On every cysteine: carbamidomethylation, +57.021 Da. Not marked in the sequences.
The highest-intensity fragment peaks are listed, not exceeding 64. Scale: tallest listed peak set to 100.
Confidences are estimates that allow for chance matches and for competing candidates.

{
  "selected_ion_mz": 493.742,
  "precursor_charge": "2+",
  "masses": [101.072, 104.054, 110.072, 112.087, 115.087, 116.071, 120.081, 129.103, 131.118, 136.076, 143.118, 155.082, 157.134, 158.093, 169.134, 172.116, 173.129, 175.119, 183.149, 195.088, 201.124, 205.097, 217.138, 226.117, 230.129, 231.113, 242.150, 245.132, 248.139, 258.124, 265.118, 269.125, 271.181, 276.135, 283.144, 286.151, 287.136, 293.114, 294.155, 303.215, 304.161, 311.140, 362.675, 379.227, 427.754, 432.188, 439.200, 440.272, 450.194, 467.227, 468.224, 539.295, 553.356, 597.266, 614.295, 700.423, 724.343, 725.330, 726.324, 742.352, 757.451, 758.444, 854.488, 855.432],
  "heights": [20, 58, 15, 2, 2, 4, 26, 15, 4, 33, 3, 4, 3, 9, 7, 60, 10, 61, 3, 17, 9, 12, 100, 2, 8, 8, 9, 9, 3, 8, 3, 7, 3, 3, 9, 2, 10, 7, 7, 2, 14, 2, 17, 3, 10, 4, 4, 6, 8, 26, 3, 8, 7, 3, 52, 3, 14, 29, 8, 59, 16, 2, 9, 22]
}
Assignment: MLQFYER
Confidence: confident, 99%
Backbone bonds with an ion: 6 of 6
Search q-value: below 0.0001
Protein match: Heterochromatin protein 1 (hpo, Q1K612)
Taxon: Neurospora crassa
Observed mass: 985.469 Da
Residues whose order the peaks leave open: none
Assigned peaks: 217.14 (a2), 175.12 (y1), 742.35 (y5), 104.05 (imm M), 614.30 (y4), 136.08 (imm Y), 725.33 (y5-NH3), 120.08 (imm F), 467.23 (y3), 855.43 (y6), 101.07 (imm Q), 362.68 (y5-H2O(2+)), 304.16 (y2), 724.34 (y5-H2O), 287.14 (y2-NH3), 283.14 (FY-CO internal), 158.09 (y1-NH3), 242.15 (LQ internal), 245.13 (b2), 450.19 (y3-NH3), 293.11 (YE internal), 439.20 (QFY internal), 276.14 (QF internal), 248.14 (QF-CO internal), 265.12 (YE-CO internal), 597.27 (y4-NH3), 311.14 (FY internal), 286.15 (y2-H2O), 112.09 (imm R-NH3)

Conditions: The biological source of the sample is Neurospora crassa. Sample conditions: strain: FGSC 2489; genotype: wild type; medium: Vogel's salts, pre-grown on 2% sucrose; treatment: D-xylose; dose: 2 mM; time: 2 minute. The digestion used trypsin. Acquisition was done on Q Exactive.